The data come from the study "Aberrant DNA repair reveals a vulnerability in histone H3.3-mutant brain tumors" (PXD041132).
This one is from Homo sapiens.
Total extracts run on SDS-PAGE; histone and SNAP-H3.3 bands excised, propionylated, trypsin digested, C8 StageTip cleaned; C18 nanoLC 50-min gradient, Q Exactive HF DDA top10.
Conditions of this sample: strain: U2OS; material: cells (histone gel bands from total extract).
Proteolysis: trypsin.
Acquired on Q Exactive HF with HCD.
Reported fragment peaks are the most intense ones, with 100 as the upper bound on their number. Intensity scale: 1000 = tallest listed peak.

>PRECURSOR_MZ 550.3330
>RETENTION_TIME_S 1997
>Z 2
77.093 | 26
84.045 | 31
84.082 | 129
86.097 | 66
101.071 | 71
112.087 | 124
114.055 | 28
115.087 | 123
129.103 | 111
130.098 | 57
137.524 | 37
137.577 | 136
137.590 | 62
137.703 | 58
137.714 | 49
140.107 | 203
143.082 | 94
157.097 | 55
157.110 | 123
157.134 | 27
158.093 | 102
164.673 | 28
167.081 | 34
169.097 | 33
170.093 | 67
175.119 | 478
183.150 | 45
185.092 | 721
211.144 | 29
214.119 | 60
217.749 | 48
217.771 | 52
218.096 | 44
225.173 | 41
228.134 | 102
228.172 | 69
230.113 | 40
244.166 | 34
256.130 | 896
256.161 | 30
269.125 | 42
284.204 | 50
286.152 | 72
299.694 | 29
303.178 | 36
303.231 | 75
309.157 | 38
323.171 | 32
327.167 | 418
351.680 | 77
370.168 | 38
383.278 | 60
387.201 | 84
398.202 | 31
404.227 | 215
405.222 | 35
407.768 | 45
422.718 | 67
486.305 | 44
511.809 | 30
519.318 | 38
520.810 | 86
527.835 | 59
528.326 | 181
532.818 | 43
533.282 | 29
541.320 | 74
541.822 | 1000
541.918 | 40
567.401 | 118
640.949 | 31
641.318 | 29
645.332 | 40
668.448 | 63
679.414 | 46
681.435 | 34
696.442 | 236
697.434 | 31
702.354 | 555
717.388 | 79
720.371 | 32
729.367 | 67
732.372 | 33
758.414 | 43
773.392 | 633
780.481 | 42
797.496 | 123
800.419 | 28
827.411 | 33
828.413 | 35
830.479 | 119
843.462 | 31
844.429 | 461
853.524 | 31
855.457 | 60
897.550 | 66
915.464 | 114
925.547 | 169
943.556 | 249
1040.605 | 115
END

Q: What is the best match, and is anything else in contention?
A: RIIK(prop)ETQR, 90%

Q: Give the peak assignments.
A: 175.119: y(1) | 303.178: y(2) | 404.227: y(3) | 717.388: y(5) | 830.479: y(6) | 943.556: y(7) | 383.278: b(3) | 567.401: b(4) | 284.204: b(4)^2 | 696.442: b(5) | 797.496: b(6) | 925.547: b(7) | 157.110: y(1)-H2O | 158.093: y(1)-NH3 | 286.152: y(2)-NH3 | 387.201: y(3)-NH3 | 679.414: b(5)-NH3 | 668.448: a(5) | 897.550: a(7) | 541.320: p-H2O^2 | 541.822: p-NH3^2 | 84.045: imm(E-H2O) | 86.097: imm(L/I) | 101.071: imm(Q) | 112.087: imm(R-NH3)

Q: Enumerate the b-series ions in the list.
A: b3, b4, b5, b6 and b7.